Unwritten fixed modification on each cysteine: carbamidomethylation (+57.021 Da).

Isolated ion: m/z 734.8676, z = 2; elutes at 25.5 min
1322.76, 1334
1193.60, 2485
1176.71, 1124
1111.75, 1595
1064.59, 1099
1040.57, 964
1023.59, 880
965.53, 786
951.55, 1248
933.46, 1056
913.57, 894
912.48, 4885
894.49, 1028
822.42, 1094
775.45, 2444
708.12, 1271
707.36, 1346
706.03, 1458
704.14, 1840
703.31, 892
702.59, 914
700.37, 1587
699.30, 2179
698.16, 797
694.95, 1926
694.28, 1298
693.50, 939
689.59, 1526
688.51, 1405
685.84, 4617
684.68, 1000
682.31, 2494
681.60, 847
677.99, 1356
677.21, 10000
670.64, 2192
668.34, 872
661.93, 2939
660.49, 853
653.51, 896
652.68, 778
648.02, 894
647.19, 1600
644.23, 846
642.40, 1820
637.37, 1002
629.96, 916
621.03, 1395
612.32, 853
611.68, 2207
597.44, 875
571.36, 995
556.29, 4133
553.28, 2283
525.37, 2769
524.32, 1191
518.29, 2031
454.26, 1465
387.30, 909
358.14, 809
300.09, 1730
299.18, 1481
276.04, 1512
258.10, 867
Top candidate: N[Deamidated]LEAQHKELEEK
Estimated confidence: 98%
Runners-up: none in contention
Share of listed intensity explained: 41%
Bonds covered: 10 of 11
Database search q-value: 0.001
Observed mass: 1467.721 Da
Fragment annotation: {"276.04": "y2", "358.14": "b3", "518.29": "y4", "556.29": "y9²⁺", "621.03": "y10²⁺", "647.19": "y5", "648.02": "y5 13C", "652.68": "b11-H2O²⁺", "677.21": "y11²⁺ or b6-NH3", "694.28": "b6", "775.45": "y6", "822.42": "b7", "894.49": "y7-H2O", "912.48": "y7", "913.57": "y7 13C", "933.46": "b8-H2O", "951.55": "b8", "1040.57": "y8", "1064.59": "b9", "1193.60": "b10", "1322.76": "b11"}

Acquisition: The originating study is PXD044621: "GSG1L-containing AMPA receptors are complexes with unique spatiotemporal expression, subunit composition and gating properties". Sample organism: Rattus norvegicus. Proteins were proteolysed with trypsin. Spectrometer: LTQ Orbitrap Elite. Expect fragment mass errors of up to 0.5 m/z.